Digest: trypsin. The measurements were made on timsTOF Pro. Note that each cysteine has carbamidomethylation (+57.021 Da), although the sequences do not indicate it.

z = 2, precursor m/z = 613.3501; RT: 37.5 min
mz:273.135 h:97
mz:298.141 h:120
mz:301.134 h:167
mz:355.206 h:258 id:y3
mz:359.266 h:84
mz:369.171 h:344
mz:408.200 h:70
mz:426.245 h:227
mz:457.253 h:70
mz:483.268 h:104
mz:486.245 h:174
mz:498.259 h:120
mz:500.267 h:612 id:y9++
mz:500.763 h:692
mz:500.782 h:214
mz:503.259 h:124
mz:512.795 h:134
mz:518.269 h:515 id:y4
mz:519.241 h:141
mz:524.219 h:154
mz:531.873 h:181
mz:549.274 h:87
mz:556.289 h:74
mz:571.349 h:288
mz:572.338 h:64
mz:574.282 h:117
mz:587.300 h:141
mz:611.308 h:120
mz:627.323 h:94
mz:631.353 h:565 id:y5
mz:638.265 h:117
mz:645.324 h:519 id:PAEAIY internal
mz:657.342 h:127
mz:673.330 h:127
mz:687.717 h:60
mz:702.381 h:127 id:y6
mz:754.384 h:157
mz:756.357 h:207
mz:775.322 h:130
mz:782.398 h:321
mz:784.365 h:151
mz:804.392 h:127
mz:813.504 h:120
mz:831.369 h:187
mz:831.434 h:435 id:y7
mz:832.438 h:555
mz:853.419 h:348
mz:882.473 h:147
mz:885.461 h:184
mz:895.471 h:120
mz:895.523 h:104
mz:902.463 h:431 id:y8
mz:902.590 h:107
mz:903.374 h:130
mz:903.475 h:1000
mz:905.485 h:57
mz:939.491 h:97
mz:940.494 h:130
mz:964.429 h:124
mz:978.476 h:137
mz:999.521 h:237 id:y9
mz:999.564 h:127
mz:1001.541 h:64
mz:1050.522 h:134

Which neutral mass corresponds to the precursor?
Subtract 1.00728 from the m/z and multiply the result by 2: 1224.686 Da.

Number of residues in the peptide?
11 residues long.

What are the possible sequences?
ILPAEAIYHAK
Conf.: firm, 99%
Lower-ranked matches: none close

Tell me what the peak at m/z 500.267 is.
The signal at m/z 500.267 is annotated y9++: the last 9 residues (PAEAIYHAK), charge 2+.

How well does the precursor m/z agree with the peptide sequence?
The mass error is -0.8 ppm, as the calculated m/z is 613.3506.

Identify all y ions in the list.
y3, y4, y5, y6, y7, y8 and y9.

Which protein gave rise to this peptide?
Apolipoprotein D (LOC113042425, A0A6P6JC79, Carassius auratus), residues 188 to 198 (not unique: other genes encoding it, 3).